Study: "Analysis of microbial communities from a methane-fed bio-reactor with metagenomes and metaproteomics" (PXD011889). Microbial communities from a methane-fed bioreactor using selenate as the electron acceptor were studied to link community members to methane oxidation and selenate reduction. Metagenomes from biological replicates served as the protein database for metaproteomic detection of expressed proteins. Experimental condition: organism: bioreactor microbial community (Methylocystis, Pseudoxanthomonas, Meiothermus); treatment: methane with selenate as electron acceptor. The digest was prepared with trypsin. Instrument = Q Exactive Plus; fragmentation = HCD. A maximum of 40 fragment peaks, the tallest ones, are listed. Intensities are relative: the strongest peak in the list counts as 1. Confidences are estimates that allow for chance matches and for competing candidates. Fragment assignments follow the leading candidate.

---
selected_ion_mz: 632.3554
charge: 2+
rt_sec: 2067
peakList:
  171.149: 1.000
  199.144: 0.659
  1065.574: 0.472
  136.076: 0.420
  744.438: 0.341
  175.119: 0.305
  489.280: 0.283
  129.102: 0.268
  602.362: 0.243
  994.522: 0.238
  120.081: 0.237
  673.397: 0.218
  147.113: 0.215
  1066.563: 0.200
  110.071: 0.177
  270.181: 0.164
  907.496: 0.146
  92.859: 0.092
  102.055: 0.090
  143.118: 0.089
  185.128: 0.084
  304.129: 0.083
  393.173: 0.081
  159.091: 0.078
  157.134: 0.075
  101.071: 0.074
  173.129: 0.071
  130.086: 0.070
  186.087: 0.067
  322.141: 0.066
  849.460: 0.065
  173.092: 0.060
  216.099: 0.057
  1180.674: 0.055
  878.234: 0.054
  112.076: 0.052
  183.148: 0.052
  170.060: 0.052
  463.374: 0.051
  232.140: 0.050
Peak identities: 175.119 (y1) | 232.140 (y2) | 489.280 (y5) | 602.362 (y6) | 673.397 (y7) | 744.438 (y8) | 907.496 (y9) | 994.522 (y10) | 1065.574 (y11) | 199.144 (b2) | 270.181 (b3) | 171.149 (a2) | 157.134 (int AL-CO) | 185.128 (int AL) | 304.129 (int ASY-H2O) | 322.141 (int ASY) | 393.173 (int ASYA) | 136.076 (immonium Y)
Assignment: VVASYAALGSIGR
Probability: 0.99
PTMs: none
Elemental formula: C56H94N16O17
Calculated mass: 1262.6983 Da
Explained intensity: 69%
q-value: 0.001
Observed mass: 1262.696 Da